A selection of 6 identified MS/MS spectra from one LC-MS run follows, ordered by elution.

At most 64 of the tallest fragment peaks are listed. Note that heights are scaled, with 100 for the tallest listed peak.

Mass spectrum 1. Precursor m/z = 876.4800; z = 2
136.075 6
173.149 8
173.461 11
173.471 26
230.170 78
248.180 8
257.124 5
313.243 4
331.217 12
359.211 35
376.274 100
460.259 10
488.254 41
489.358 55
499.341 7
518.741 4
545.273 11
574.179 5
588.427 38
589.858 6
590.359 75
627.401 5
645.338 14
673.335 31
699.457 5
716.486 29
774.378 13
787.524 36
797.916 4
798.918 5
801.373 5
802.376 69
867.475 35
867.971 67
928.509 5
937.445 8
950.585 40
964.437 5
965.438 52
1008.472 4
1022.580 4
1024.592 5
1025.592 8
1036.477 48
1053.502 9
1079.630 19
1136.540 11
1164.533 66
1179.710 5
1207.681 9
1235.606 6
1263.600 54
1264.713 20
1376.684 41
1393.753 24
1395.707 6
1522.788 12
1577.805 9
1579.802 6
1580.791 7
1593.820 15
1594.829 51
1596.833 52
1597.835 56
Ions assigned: 136.075 -> imm Y, 230.170 -> tag ion, 331.217 -> a1+, 359.211 -> b1+, 376.274 -> y1+, 460.259 -> a2+, 488.254 -> b2+, 489.358 -> y2+, 545.273 -> b3+, 588.427 -> y3+, 645.338 -> a4+, 673.335 -> b4+, 699.457 -> y4-NH3+, 716.486 -> y4+, 774.378 -> a5+, 787.524 -> y5+, 802.376 -> b5+, 867.475 -> prec-H2O++, 867.971 -> prec-NH3++, 937.445 -> a6+, 950.585 -> y6+, 965.438 -> b6+, 1036.477 -> b7+, 1079.630 -> y7+, 1136.540 -> a8+, 1164.533 -> b8+, 1207.681 -> y8+, 1235.606 -> a9+, 1263.600 -> b9+, 1264.713 -> y9+, 1376.684 -> b10+, 1393.753 -> y10+
Suggested sequence: (+229.16)-EEGQEYAQVIK(+229.16) - 0.99
Precursor mass error: -3.0 ppm; Protein match: Eukaryotic translation initiation factor 1A (CTHT_0012590, G0S174); Taxon: Chaetomium thermophilum; Measured neutral mass: 1750.945 Da

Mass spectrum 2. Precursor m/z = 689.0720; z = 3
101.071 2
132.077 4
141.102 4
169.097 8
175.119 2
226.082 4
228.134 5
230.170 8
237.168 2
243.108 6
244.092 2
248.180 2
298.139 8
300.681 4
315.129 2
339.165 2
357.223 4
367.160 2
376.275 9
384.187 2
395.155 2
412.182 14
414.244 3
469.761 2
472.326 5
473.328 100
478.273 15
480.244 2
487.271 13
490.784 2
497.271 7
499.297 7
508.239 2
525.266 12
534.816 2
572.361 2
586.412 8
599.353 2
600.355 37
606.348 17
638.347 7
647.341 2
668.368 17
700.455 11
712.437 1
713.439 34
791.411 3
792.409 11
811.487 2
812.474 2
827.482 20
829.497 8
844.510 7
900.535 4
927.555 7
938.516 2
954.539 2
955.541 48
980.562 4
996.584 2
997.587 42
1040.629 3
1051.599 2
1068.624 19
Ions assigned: 101.071 -> imm Q, 141.102 -> PA-CO internal, 169.097 -> PA internal, 226.082 -> EN-H2O internal, 228.134 -> LN internal, 230.170 -> tag ion, 237.168 -> y2++, 243.108 -> NQ internal, 244.092 -> EN internal, 298.139 -> PAE internal, 315.129 -> AEN internal, 376.275 -> y1+, 412.182 -> PAEN internal, 473.328 -> y2+, 487.271 -> b2+, 490.784 -> y7-NH3++, 499.297 -> y7++, 525.266 -> PAENL internal, 572.361 -> a3+, 586.412 -> y3+, 600.355 -> b3+, 700.455 -> y4+, 713.439 -> b4+, 811.487 -> y5-H2O+, 812.474 -> y5-NH3+, 827.482 -> b5+, 829.497 -> y5+, 900.535 -> y6+, 938.516 -> b6-NH3+, 955.541 -> b6+, 980.562 -> y7-NH3+, 997.587 -> y7+, 1040.629 -> a7+, 1051.599 -> b7-NH3+, 1068.624 -> b7+
Suggested sequence: (+229.16)-QELLNQIPAENLPK(+229.16) - 0.99
Precursor mass error: -2.1 ppm; Protein match: CRAL-TRIO domain-containing protein (CTHT_0016350, G0S286); Taxon: Chaetomium thermophilum; Measured neutral mass: 2064.194 Da

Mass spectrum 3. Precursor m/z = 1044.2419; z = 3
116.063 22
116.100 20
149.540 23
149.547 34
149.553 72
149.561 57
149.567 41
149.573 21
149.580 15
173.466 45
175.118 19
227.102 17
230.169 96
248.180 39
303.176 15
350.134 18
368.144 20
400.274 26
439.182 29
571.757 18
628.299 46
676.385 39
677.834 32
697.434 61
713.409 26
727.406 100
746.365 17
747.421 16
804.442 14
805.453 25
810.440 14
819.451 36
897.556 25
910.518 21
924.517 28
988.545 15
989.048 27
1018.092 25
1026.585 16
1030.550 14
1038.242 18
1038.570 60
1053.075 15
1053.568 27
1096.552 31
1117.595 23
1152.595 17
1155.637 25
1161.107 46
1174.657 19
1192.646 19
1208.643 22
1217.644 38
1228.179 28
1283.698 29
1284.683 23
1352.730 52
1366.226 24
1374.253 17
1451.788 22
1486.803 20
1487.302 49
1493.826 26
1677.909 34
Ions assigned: 175.118 -> y1+, 230.169 -> tag ion, 303.176 -> y3+, 350.134 -> GYE internal, 400.274 -> b2+, 676.385 -> b4+, 697.434 -> y7+, 727.406 -> b9++, 747.421 -> b5+, 804.442 -> b6+, 810.440 -> b11-H2O++, 819.451 -> b11++, 897.556 -> y9+, 924.517 -> b13++, 988.545 -> b14++, 989.048 -> b14++ M+1, 1018.092 -> y17++, 1026.585 -> y10+, 1038.242 -> prec-H2O+++, 1038.570 -> prec-NH3+++, 1053.075 -> b15++, 1053.568 -> b15++ M+1, 1096.552 -> b8+, 1117.595 -> b16++, 1152.595 -> b17-NH3++, 1155.637 -> y11+, 1161.107 -> b17++, 1192.646 -> y20++, 1208.643 -> b18-H2O++, 1217.644 -> b18++, 1228.179 -> y21++, 1283.698 -> y12+, 1366.226 -> y23++, 1493.826 -> y14+, 1677.909 -> y16+
Suggested sequence: (+229.16)-GIFEAGYEK(+229.16)PSPIQEESIPIALAGR - 0.99
Precursor mass error: -2.5 ppm; Protein match: ATP-dependent RNA helicase DHH1 (CTHT_0018310, G0S2S5); Taxon: Chaetomium thermophilum; Measured neutral mass: 3129.704 Da

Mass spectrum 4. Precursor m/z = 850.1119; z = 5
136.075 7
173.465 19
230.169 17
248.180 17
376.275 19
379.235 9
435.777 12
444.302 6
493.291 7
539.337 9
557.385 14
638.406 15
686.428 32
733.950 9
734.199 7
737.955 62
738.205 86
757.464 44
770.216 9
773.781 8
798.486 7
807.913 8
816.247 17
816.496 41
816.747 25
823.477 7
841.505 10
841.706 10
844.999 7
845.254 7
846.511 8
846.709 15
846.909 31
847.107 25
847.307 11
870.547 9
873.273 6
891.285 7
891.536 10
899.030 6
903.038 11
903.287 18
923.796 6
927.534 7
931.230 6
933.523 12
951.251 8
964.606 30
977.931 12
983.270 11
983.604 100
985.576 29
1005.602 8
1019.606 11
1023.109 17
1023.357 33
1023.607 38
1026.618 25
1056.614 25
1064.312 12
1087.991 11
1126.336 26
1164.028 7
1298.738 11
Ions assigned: 136.075 -> imm Y, 230.169 -> tag ion, 376.275 -> y1+, 444.302 -> b2+, 539.337 -> y2+, 557.385 -> b3+, 638.406 -> y3+, 686.428 -> b4+, 757.464 -> b5+, 773.781 -> b17+++, 846.511 -> prec-H2O^5, 846.709 -> prec-NH3^5, 846.909 -> prec-NH3^5 M+1, 847.107 -> prec-NH3^5 M+2, 847.307 -> prec-NH3^5 M+3, 870.547 -> b6+, 951.251 -> y18+++, 964.606 -> y12++, 983.604 -> y19+++, 985.576 -> b7+, 1026.618 -> y20+++, 1056.614 -> b8+, 1064.312 -> y21+++, 1087.991 -> y22+++, 1126.336 -> y23+++, 1164.028 -> y24+++, 1298.738 -> b10+
Suggested sequence: (+229.16)-TLLEAIDAIEPPK(+229.16)RPTDK(+229.16)PLRLPLQDVYK(+229.16) - 0.99
Precursor mass error: -1.1 ppm; Protein match: Elongation factor 1-alpha (CTHT_0012210, G0S136); Taxon: Chaetomium thermophilum; Measured neutral mass: 4245.523 Da

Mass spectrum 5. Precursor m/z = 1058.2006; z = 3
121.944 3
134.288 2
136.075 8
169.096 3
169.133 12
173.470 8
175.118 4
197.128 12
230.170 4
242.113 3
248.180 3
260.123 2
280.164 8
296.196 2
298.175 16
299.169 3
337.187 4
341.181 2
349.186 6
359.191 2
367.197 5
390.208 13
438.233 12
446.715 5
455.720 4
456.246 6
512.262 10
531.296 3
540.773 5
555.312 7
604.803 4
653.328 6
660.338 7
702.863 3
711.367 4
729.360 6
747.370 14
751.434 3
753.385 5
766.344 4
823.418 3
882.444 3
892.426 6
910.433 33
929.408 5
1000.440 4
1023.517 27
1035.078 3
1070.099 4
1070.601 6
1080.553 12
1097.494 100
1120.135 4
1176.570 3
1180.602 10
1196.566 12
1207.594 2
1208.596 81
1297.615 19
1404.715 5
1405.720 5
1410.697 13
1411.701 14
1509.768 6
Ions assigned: 136.075 -> imm Y, 169.096 -> PA internal, 169.133 -> PV-CO internal, 175.118 -> y1+, 197.128 -> PV internal, 230.170 -> tag ion, 242.113 -> TSA-H2O internal, 260.123 -> TSA internal, 280.164 -> PVT-H2O internal, 298.175 -> PVT internal, 299.169 -> LGQ internal, 359.191 -> VTSA internal, 390.208 -> y3+, 456.246 -> PVTSA internal, 531.296 -> b3+, 555.312 -> PVTSAV internal, 660.338 -> b4+, 729.360 -> b5-H2O+, 747.370 -> b5+, 766.344 -> y6+, 882.444 -> a6+, 892.426 -> b6-H2O+, 910.433 -> b6+, 929.408 -> y7+, 1000.440 -> y8+, 1023.517 -> b7+, 1097.494 -> y9+, 1180.602 -> a9+, 1196.566 -> y10+, 1208.596 -> b9+, 1297.615 -> y11+, 1404.715 -> b11+, 1405.720 -> b11+ M+1, 1410.697 -> y12+, 1411.701 -> y12+ M+1, 1509.768 -> y13+
Suggested sequence: (+229.16)-ETAESYLGQPVTSAVITVPAYFNDSQR - 0.99
Precursor mass error: -4.0 ppm; Protein match: Heat shock protein 70-like protein (CTHT_0007430, G0RYP6); Taxon: Chaetomium thermophilum; Measured neutral mass: 3171.580 Da

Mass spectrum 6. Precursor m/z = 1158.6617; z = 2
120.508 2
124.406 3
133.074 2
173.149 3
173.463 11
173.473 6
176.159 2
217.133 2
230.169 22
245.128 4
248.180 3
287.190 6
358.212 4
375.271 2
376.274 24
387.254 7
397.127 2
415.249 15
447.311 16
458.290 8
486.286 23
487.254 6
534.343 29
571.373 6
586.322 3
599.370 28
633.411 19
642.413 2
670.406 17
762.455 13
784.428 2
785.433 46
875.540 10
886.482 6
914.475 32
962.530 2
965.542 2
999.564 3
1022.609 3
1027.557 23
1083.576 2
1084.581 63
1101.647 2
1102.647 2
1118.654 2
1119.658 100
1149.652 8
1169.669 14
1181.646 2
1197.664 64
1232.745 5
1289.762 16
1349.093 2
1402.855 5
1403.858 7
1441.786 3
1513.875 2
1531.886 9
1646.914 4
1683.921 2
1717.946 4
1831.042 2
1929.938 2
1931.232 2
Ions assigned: 217.133 -> PF-CO internal, 230.169 -> tag ion, 245.128 -> PF internal, 287.190 -> b1+, 358.212 -> IPF internal, 376.274 -> y1+, 387.254 -> a2+, 415.249 -> b2+, 447.311 -> y2+, 458.290 -> a3+, 486.286 -> b3+, 487.254 -> PFLE internal, 534.343 -> y3+, 571.373 -> a4+, 586.322 -> PFLEV internal, 599.370 -> b4+, 633.411 -> y4+, 642.413 -> a5+, 670.406 -> b5+, 762.455 -> y5+, 785.433 -> b6+, 875.540 -> y6+, 886.482 -> a7+, 914.475 -> b7+, 999.564 -> a8+, 1022.609 -> y7+, 1027.557 -> b8+, 1084.581 -> b9+, 1101.647 -> y8-H2O+, 1102.647 -> y8-H2O+ M+1, 1119.658 -> y8+, 1149.652 -> prec-H2O++, 1169.669 -> a10+, 1197.664 -> b10+, 1232.745 -> y9+, 1289.762 -> y10+, 1402.855 -> y11+, 1403.858 -> y11+ M+1, 1441.786 -> b12+, 1513.875 -> y12-H2O+, 1531.886 -> y12+, 1646.914 -> y13+, 1683.921 -> b14+, 1717.946 -> y14+, 1831.042 -> y15+
Suggested sequence: (+229.16)-GQALADELGIPFLEVSAK(+229.16) - 0.99
Precursor mass error: -2.3 ppm; Protein match: GTP-binding protein (CTHT_0032610, G0S584); Taxon: Chaetomium thermophilum; Measured neutral mass: 2315.309 Da

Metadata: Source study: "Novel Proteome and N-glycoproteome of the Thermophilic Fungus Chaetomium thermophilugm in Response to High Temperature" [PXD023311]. Sample organism: Thermochaetoides thermophila. Experimental condition: strain: CGMCC 3.17990; material: mycelium; medium: CCM medium; time: 3 days growth; temperature: 30, 50 and 55 °C mixed in one TMT set; fraction: 5. The peptides result from digestion with trypsin. Note that the data were acquired on Q Exactive Plus with HCD fragmentation.